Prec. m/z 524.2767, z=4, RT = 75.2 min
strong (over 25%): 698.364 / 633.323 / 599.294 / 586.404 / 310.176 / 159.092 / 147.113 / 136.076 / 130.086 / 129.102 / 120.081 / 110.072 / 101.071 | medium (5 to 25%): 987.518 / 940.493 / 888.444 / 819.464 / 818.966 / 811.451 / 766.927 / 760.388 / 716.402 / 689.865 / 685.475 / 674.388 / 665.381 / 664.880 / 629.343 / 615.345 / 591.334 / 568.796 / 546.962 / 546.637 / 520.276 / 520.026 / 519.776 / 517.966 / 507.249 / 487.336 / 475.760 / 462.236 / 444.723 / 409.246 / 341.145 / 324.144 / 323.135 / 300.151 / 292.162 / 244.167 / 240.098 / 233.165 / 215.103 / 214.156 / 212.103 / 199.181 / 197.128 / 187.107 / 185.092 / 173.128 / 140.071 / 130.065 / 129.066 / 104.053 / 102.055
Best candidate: QTQVLRNGAWEIVHWEK [very likely]
Modifications: none | Molecular formula: C95H144N28O26 | Error: -1.4 ppm | Explained intensity: 43% | Bond coverage: 6 of 16 | Species: Mus musculus | Residues whose order the peaks leave open: Q1-W10, W15-E16
Peaks accounted for: 147.113 [y1+ +K], 462.236 [y3+ +WE], 599.294 [y4+ +H], 300.151 [y4++], 698.364 [y5+ +V], 811.451 [y6+ +I], 940.493 [y7+ +E], 129.102 [y1-H2O+], 130.086 [y1-NH3+], 212.103 [b2-H2O+], 341.145 [b3-NH3+], 475.760 [b9-H2O++], 568.796 [b10-H2O++], 633.323 [b11-H2O++], 689.865 [b12-H2O++], 101.071 [a1+], 519.776 [precursor-H2O++++], 520.026 [precursor-NH3++++], 102.055 [immonium E], 110.072 [immonium H], 159.092 [immonium W], 520.276 [precursor-NH3++++ iso1]

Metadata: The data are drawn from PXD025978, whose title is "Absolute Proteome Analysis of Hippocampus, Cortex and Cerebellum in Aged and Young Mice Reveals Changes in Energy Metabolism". Material from Mus musculus was analysed. Conditions of this sample: strain: C57BL/10J; extract: SDS lysate, MED FASP LysC and trypsin digest. The digestion used trypsin. How were the spectra acquired? On Q Exactive HF, using HCD.